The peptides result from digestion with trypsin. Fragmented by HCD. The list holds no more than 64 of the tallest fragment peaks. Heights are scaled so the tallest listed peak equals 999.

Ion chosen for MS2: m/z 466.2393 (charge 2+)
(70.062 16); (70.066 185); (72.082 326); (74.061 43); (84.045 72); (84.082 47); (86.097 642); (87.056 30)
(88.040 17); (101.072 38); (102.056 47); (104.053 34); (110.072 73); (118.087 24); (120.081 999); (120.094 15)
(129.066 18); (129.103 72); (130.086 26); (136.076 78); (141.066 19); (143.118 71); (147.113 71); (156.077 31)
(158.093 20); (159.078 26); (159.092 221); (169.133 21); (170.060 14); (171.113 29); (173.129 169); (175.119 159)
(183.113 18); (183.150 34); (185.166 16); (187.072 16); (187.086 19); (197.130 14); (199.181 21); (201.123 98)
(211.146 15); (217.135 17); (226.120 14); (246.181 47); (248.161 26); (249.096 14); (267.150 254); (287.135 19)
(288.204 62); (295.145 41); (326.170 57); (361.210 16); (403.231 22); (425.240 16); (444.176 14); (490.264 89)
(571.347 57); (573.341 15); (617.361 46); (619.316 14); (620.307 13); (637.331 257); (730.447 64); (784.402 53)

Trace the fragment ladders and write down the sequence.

Precursor m/z 466.2393, charge 2+, neutral mass 930.464 Da.

Here is the y series, read from the C-terminus and starting from water plus a proton (19.018):
y1 175.119: +156.101 = R
y3 403.231: +228.112 = possibly D + L/I, or E + V, or M + P (order not shown)
y4 490.264: +87.033 = S
y5 637.331: +147.067 = F
y6 784.402: +147.071 = F
Between the last y ion and the whole peptide (MH+): 147.07 = F

Reading, N- to C-terminus: FFFS<gap 228.112>R (unresolved stretches are given as masses).

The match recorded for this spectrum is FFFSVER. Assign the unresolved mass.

VE accounts for the 228.112 gap (calc. 228.111).
Total: 930.460 Da calculated, 930.464 Da from the precursor.

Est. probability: 0.99
Matched peaks:
immonium V	72.082
immonium E-18	84.045
immonium E	102.056
immonium F	120.081
y1-17	158.093
y1	175.119
a2	267.150
y2-17	287.135
b2	295.145
y3	403.231
y4	490.264
y5-18	619.316
y5-17	620.307
y5	637.331
y6	784.402